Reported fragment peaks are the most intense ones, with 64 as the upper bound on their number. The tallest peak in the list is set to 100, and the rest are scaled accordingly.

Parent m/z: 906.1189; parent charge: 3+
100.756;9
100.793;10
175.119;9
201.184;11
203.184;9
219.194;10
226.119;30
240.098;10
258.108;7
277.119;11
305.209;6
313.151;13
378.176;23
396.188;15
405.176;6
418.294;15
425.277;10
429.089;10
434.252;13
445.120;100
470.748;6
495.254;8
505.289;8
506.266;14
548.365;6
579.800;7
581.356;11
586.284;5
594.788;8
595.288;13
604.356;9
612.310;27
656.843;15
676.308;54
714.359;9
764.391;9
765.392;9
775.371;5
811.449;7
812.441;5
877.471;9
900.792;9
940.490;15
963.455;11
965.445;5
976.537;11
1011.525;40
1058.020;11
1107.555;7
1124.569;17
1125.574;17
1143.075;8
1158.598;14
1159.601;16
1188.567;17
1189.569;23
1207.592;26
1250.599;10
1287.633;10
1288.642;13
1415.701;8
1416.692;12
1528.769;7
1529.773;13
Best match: [iTRAQ8plex]-LYTEEAFEQLPQSTVPEM[Oxidation]QR, probability 99%
Mods: an iTRAQ 8-plex tag on the N-terminus and oxidation on M18; Calculated mass: 2715.3369 Da; Backbone bonds with an ion: 13 of 19; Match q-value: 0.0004; Order taken from the database: T3-E4, P11-Q12, S13-T14, P16-Q19
Fragment annotation:
  175.119 y(1)
  305.209 cleaved tag
  313.151 int(PQS)
  405.176 int(FEQ)
  418.294 b(1)
  581.356 b(2)
  594.788 y(10)^2
  612.310 y(5)-CH4SO
  676.308 y(5)
  775.371 y(6)
  811.449 b(4)
  812.441 b(4) iso1
  940.490 b(5)
  963.455 y(8)
  1011.525 b(6)
  1124.569 y(10)-CH4SO
  1125.574 y(10)-CH4SO iso1
  1158.598 b(7)
  1159.601 b(7) iso1
  1188.567 y(10)
  1189.569 y(10) iso1
  1287.633 b(8)
  1288.642 b(8) iso1
  1415.701 b(9)
  1416.692 b(9) iso1
  1528.769 b(10)

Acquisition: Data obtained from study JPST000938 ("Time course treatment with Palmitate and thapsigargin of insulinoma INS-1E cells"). organism=Rattus rattus. The sample: material: INS-1E insulinoma cells; strain: INS-1E. The proteins were cleaved with trypsin. Which instrument and fragmentation? LTQ Orbitrap Velos and HCD.